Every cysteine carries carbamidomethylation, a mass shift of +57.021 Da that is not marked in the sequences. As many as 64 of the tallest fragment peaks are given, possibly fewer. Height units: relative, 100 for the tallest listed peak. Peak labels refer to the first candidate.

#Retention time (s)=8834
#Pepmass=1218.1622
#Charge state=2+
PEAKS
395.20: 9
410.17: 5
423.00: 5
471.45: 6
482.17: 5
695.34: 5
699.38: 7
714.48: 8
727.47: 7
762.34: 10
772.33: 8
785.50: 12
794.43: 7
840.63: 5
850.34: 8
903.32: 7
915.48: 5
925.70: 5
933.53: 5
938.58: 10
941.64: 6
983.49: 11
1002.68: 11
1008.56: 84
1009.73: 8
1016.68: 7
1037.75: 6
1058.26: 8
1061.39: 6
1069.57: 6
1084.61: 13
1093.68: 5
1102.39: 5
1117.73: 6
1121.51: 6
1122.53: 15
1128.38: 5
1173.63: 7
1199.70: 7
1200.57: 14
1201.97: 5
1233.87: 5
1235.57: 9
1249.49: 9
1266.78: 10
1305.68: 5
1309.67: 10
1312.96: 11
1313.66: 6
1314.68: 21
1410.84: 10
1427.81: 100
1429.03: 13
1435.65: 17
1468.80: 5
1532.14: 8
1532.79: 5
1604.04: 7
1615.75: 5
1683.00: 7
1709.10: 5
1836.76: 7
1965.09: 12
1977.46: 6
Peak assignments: y4 (471.45) | y6 (727.47) | y7 (840.63) | y9 (1008.56) | y10 (1121.51) | y12 (1305.68) | y14 (1532.79) | b9 (903.32) | b10 (1016.68) | b13 (1314.68) | b14 (1427.81) | b17 (1709.10) | b19 (1965.09) | b19++ (983.49) | b14-NH3 (1410.84) | a12 (1173.63) | b7-NH3 or b14++ (714.48) | y9 M+1 (1009.73)
Top candidate: (pyro)-QAHVALQGDLNALLPALQQPLNQ
Assignment confidence: 90%
Not ruled out: none in contention
Modifications: cyclisation to pyroglutamate on the N-terminus
Elemental formula: C108H175N31O33
Mass error: +5.3 ppm
Explained intensity: 47%
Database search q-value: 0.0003
Protein match: Putative acetolactate synthase isozyme 2 large subunit (ilvG, P0DP89)
Residues: 305-327
Protein's organism: Escherichia coli
Stretches of unproven order: Q1-D9, A12-L13, P15-A16, P20-Q23

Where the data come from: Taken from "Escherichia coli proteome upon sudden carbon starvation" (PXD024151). Organism of origin: Escherichia coli. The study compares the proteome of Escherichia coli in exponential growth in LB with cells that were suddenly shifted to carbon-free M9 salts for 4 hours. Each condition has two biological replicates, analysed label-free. Conditions of this sample: material: cells. Proteolysis was carried out with trypsin. Instrument: LTQ Orbitrap Elite (fragmentation by CID). Expect fragment mass errors of up to 0.5 m/z.